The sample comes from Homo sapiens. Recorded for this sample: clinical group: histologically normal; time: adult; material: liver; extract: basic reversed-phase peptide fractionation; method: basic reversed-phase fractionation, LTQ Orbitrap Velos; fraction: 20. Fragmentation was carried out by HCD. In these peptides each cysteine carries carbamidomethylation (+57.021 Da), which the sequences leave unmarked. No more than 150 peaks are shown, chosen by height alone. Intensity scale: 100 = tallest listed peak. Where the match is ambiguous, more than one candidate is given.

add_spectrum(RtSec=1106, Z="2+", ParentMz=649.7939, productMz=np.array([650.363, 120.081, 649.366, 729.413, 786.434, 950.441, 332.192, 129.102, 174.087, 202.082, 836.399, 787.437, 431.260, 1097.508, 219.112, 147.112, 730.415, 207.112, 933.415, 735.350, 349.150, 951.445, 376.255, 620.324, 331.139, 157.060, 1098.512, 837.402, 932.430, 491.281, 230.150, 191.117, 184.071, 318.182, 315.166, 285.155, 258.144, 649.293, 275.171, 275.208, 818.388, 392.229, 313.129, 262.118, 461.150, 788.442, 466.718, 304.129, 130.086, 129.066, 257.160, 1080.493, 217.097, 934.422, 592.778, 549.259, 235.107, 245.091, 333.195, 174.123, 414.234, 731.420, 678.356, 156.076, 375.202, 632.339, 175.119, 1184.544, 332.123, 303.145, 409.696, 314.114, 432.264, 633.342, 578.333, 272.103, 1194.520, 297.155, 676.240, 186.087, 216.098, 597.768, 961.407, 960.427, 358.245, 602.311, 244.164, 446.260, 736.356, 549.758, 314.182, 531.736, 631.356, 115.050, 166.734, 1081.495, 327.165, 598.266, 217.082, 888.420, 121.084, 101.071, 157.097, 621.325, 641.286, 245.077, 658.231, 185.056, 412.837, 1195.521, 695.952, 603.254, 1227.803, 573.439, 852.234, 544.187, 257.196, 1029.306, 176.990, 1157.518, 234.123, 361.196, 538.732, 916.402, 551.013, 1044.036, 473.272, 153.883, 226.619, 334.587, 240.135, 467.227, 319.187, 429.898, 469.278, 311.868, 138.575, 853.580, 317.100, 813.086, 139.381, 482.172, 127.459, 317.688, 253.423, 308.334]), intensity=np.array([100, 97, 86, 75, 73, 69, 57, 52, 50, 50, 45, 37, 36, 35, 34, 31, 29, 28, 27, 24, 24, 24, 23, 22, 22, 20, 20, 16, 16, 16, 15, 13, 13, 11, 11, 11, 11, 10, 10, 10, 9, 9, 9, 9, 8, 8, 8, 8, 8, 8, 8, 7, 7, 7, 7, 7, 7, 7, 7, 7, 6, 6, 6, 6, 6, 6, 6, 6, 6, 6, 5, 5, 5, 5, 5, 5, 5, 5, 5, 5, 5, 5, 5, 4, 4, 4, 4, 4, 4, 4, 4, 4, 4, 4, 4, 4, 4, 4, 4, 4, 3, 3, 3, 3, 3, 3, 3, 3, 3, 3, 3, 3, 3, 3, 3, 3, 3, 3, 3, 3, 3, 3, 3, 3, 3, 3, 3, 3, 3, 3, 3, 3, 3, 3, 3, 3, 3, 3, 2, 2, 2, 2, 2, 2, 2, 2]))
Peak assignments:
m/z 147.112: y1
m/z 275.208: y2
m/z 376.255: y3
m/z 491.281: y4
m/z 620.324: y5
m/z 735.350: y6
m/z 836.399: y7
m/z 950.441: y8
m/z 1097.508: y9
m/z 549.259: y9 2+
m/z 1184.544: y10
m/z 592.778: y10 2+
m/z 202.082: b2
m/z 349.150: b3
m/z 129.102: y1-H2O
m/z 130.086: y1-NH3
m/z 257.196: y2-H2O
m/z 358.245: y3-H2O
m/z 473.272: y4-H2O
m/z 602.311: y5-H2O
m/z 818.388: y7-H2O
m/z 409.696: y7-H2O 2+
m/z 932.430: y8-H2O
m/z 933.415: y8-NH3
m/z 466.718: y8-H2O 2+
m/z 184.071: b2-H2O
m/z 185.056: b2-NH3
m/z 331.139: b3-H2O
m/z 332.123: b3-NH3
m/z 174.087: a2
m/z 641.286: p-NH3 2+
m/z 207.112: int. SF-CO
m/z 216.098: int. NT
m/z 217.082: int. TD
m/z 217.097: int. SF-H2O
m/z 230.150: int. TK
m/z 234.123: int. FN-CO
m/z 235.107: int. SF
m/z 245.077: int. DE
m/z 262.118: int. FN
m/z 461.150: int. TDED
m/z 120.081: imm. F
m/z 121.084: imm. F iso1
m/z 549.758: y9 2+ iso1
m/z 621.325: y5 iso1
m/z 736.356: y6 iso1
m/z 837.402: y7 iso1
m/z 934.422: y8-NH3 iso1
m/z 951.445: y8 iso1
m/z 1098.512: y9 iso1
Candidate peptides:
#1 NSFNTDEDTKK - 0.99
Mods: none
Molecular formula: C53H83N15O23
Theoretical neutral mass: 1297.5786 Da
Intensity explained: 48%
Protein: UTP--glucose-1-phosphate uridylyltransferase (UGP2, Q16851)
Position in protein: 163-173
Observed mass: 1297.573 Da